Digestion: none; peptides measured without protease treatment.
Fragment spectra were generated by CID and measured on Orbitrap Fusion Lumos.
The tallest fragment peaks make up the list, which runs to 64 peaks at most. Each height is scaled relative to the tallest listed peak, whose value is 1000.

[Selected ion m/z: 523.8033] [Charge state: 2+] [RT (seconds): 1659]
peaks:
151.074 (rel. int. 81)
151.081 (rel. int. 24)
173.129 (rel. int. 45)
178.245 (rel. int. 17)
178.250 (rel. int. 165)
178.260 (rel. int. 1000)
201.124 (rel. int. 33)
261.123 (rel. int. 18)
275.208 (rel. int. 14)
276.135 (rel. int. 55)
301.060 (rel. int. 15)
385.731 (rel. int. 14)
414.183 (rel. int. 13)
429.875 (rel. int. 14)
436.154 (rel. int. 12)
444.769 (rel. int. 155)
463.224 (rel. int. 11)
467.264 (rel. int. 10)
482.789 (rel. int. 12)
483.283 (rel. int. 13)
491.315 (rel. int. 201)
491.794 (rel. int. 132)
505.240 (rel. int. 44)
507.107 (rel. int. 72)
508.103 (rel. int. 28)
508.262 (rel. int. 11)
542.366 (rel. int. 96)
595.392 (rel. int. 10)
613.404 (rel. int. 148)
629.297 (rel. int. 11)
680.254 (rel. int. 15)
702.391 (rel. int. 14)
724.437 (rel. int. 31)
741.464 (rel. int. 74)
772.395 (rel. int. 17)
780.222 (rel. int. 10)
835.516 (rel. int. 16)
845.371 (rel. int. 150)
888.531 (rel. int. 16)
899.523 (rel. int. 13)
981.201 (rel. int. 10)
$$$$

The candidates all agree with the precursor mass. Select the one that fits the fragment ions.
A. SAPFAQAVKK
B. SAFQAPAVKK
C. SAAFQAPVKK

SAFQAPAVKK, candidate B.

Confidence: 99%
Assignments: y2 = 275.208, y8 2+ = 444.769, b5 = 505.240, y5 = 542.366, y6 = 613.404, y7-NH3 = 724.437, y7 = 741.464, b8 = 772.395, y8 = 888.531